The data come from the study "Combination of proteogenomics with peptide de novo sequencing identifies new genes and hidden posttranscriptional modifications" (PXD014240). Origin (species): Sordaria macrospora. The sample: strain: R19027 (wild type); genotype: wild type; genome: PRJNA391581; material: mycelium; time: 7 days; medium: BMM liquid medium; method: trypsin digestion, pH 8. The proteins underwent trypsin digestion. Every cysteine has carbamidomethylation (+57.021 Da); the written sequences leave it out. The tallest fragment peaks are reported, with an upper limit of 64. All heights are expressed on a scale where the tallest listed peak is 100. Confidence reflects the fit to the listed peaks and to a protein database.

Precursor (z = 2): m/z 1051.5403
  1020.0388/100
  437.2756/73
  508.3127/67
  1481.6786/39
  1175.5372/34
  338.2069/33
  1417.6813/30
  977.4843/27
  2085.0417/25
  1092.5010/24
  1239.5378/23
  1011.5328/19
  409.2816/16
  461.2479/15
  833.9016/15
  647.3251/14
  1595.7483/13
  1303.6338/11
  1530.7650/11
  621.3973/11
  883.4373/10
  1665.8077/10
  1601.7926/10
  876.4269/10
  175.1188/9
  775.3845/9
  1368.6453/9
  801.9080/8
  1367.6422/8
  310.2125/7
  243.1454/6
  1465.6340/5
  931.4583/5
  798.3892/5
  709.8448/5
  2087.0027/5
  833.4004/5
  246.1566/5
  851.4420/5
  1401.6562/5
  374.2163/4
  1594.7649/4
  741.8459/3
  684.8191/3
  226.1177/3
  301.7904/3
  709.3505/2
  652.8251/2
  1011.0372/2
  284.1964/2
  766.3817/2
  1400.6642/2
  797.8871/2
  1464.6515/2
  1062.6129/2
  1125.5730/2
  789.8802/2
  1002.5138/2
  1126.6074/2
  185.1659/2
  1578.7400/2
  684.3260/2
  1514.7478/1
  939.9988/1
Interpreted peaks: y1 (175.1188) | y2 (246.1566) | y3 (374.2163) | y4 (461.2479) | y5 (647.3251) | y6 (775.3845) | y7 (876.4269) | y8 (977.4843) | y9 (1092.5010) | y10 (1239.5378) | y11 (1367.6422) | y11^2 (684.3260) | y12 (1481.6786) | y13 (1594.7649) | y13^2 (797.8871) | y14 (1665.8077) | y14^2 (833.4004) | b3 (338.2069) | b4 (437.2756) | b5 (508.3127) | b6 (621.3973) | y10-CH4SO (1175.5372) | y11-CH4SO (1303.6338) | y12-CH4SO (1417.6813) | y12-NH3 (1464.6515) | y13-CH4SO (1530.7650) | y14-CH4SO (1601.7926) | a3 (310.2125) | a4 (409.2816) | NK internal (243.1454) | IVA internal (284.1964) | y11+i (1368.6453)
Potential peptides:
- [Gln->pyro-Glu]-QLIVAINKM[Oxidation]DTTQWSQAR [near certain, 99%]
Modified residues: cyclisation to pyroglutamate on the N-terminus and oxidation on M9
Calculated monoisotopic mass: 2101.0626 Da
Mass error: +1.6 ppm
Intensity explained: 67%
Bonds covered: 15 of 17
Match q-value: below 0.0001
Observed mass: 2101.066 Da